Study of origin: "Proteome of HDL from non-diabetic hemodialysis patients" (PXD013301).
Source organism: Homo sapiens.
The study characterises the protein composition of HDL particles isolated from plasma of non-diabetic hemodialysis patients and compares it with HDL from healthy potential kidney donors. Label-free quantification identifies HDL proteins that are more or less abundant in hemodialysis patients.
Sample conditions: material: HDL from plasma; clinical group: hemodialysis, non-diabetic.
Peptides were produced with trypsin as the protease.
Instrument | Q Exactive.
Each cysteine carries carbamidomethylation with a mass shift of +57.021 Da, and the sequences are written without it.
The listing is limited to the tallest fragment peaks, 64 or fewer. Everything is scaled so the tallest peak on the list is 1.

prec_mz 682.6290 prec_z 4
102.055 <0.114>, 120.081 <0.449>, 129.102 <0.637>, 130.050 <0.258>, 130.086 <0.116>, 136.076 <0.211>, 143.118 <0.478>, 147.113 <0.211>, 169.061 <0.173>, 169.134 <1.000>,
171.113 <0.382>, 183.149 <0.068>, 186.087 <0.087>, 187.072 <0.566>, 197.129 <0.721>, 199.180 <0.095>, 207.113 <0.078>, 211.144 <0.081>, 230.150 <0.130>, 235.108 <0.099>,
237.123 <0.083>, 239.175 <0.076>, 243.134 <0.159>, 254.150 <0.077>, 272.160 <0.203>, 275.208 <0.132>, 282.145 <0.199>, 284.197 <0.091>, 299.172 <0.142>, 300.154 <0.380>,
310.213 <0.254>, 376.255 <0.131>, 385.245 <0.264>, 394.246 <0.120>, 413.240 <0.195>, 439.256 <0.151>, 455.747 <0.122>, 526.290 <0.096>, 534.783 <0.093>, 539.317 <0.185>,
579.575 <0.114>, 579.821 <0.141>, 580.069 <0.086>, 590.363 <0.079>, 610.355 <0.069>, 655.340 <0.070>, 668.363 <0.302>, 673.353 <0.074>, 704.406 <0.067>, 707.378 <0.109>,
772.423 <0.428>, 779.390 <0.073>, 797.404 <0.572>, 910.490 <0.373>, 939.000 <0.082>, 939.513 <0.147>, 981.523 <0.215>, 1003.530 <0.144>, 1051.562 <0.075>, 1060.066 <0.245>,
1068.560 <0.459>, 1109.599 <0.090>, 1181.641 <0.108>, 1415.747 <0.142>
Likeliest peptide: Q(deam)GLLPVLESFKVSFLSALEEYTKK, 75% or QGLLPVLESFKVSFLSALEEYTKK as its M+1 isotope, 25%
The 1 Da shift has two readings: isotope or deamidation.
Protein: Apolipoprotein A-I (APOA1, P02647)
Species: Homo sapiens
Measured neutral mass: 2726.487 Da
Peaks accounted for, taking the likeliest candidate: 147.113 y1; 275.208 y2; 376.255 y3; 539.317 y4; 668.363 y5; 797.404 y6; 910.490 y7; 455.747 y7^2; 981.523 y8; 1068.560 y9; 534.783 y9^2; 1181.641 y10; 1415.747 y12; 939.000 y16^2; 1003.530 y17^2; 1060.066 y18^2; 1109.599 y19^2; 772.423 y20^3; 187.072 b2; 300.154 b3; 413.240 b4; 129.102 y1-18; 130.086 y1-17; 779.390 y6-18; 1051.562 y18-17^2; 169.061 b2-18; 282.145 b3-18; 102.055 a1; 272.160 a3; 385.245 a4; 143.118 internal GL-28; 169.134 internal PV-28; 171.113 internal GL; 183.149 internal LP-28; 197.129 internal PV; 207.113 internal SF-28; 211.144 internal LP; 230.150 internal TK; 235.108 internal SF; 243.134 internal LE; 284.197 internal GLL; 310.213 internal LPV; 439.256 internal PVLE; 526.290 internal PVLES; 673.353 internal PVLESF; 120.081 F immonium; 136.076 Y immonium